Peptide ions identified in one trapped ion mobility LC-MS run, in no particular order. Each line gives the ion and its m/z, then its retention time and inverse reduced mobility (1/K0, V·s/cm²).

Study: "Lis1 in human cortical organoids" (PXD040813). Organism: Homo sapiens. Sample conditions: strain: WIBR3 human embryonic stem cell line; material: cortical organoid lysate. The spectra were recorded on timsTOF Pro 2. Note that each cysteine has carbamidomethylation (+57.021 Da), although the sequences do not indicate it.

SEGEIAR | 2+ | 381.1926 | 2.4 min | 0.709
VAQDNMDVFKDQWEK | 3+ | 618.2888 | 46.8 min | 0.794
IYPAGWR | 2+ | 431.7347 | 28.9 min | 0.738
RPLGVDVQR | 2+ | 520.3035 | 14.0 min | 0.828
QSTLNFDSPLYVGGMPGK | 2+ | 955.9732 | 63.7 min | 1.101
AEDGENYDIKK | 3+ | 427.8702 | 8.9 min | 0.698
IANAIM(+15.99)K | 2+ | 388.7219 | 8.1 min | 0.699
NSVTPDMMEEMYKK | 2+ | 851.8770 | 42.2 min | 1.015
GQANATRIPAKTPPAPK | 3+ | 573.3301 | 14.0 min | 0.903
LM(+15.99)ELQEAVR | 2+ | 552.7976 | 26.9 min | 0.861
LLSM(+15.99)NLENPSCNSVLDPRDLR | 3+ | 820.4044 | 60.4 min | 1.010
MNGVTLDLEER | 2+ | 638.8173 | 45.2 min | 0.897
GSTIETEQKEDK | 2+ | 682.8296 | 3.7 min | 0.938
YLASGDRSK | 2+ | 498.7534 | 11.7 min | 0.801
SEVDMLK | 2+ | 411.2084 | 22.6 min | 0.731
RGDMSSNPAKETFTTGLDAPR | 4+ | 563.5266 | 38.1 min | 0.827
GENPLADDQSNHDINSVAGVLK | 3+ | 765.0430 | 52.4 min | 0.862
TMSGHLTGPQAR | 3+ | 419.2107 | 9.9 min | 0.709
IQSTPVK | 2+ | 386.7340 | 7.0 min | 0.701
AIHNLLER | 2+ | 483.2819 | 21.7 min | 0.823
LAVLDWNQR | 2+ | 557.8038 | 50.8 min | 0.844
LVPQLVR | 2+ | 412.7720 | 33.1 min | 0.749
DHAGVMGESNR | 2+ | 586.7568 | 5.4 min | 0.831
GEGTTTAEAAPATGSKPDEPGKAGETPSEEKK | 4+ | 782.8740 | 13.8 min | 0.956
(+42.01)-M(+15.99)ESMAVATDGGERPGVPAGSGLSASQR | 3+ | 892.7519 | 46.6 min | 1.105
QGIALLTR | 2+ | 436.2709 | 37.4 min | 0.762
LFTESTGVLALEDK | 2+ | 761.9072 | 58.0 min | 0.998
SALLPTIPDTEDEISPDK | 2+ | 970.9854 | 63.0 min | 1.093
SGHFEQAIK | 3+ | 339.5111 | 9.2 min | 0.676
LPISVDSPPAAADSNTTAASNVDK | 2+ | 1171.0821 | 47.1 min | 1.241
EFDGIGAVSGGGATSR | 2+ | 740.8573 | 38.4 min | 0.969
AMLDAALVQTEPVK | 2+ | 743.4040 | 54.0 min | 0.982
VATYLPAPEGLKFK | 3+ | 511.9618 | 52.4 min | 0.834
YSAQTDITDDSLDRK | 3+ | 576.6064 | 27.4 min | 0.810
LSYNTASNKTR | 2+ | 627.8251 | 6.8 min | 0.906
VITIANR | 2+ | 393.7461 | 15.9 min | 0.715
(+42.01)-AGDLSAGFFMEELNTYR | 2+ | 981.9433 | 97.8 min | 1.169
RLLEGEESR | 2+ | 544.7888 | 8.7 min | 0.889
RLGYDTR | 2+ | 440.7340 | 6.2 min | 0.773
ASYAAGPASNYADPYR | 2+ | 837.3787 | 36.1 min | 1.002
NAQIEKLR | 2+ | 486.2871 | 12.2 min | 0.807
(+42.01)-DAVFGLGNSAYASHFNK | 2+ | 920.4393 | 89.4 min | 1.062
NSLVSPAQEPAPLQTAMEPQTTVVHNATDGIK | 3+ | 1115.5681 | 60.1 min | 1.051
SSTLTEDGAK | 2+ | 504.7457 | 6.1 min | 0.792
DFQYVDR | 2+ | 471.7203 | 26.6 min | 0.766
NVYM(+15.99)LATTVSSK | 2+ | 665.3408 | 37.5 min | 0.914
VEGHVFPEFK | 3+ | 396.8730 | 35.4 min | 0.743
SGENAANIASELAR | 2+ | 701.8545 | 42.1 min | 0.943
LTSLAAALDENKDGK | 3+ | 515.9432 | 35.9 min | 0.828
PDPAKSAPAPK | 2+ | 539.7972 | 6.2 min | 0.825
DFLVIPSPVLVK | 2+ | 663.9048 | 79.8 min | 0.918
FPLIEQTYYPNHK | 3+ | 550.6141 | 47.9 min | 0.781
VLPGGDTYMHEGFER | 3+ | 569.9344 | 40.9 min | 0.817
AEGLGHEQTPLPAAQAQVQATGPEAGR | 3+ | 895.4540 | 40.7 min | 0.939
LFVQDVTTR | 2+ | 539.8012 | 37.1 min | 0.838
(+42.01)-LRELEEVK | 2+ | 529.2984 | 22.4 min | 0.841
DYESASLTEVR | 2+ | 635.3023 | 35.4 min | 0.902
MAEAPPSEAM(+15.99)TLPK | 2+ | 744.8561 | 31.2 min | 0.951
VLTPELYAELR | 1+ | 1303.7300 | 57.0 min | 1.540
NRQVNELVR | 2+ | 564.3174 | 11.1 min | 0.870